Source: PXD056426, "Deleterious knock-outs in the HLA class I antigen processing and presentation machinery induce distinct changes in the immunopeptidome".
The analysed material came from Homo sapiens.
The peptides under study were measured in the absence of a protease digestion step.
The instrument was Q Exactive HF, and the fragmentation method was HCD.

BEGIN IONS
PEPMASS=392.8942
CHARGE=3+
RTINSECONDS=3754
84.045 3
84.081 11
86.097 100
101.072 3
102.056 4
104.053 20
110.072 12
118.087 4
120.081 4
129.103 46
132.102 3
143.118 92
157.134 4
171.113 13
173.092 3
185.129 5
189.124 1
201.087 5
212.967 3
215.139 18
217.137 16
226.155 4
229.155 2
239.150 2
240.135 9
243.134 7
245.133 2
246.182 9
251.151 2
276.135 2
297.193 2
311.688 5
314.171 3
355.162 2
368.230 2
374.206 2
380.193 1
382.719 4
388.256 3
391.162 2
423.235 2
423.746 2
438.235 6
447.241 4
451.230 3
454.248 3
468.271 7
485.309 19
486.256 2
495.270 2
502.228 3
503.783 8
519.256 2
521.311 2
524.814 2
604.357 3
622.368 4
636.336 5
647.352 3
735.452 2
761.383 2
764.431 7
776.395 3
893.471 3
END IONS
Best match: GLLEKDFQKV
Conf.: 99%
Mods: none
Cleavages seen: 7 of 9
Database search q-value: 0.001
Protein's organism: Homo sapiens
Order taken from the database: G1-L2, F7-Q8
Assigned peaks: 118.087 (y1), 246.182 (y2), 521.311 (y4), 636.336 (y5), 764.431 (y6), 382.719 (y6++), 893.471 (y7), 447.241 (y7++), 503.783 (y8++), 171.113 (b2), 229.155 (y2-NH3), 374.206 (y6-NH3++), 438.235 (y7-H2O++), 495.270 (y8-NH3++), 143.118 (a2), 215.139 (int LE-CO), 243.134 (int LE), 276.135 (int FQ), 391.162 (int DFQ), 486.256 (int LEKD), 519.256 (int KDFQ), 84.045 (immonium E-H2O), 84.081 (immonium K-NH3), 86.097 (immonium L/I), 101.072 (immonium Q), 102.056 (immonium E), 120.081 (immonium F)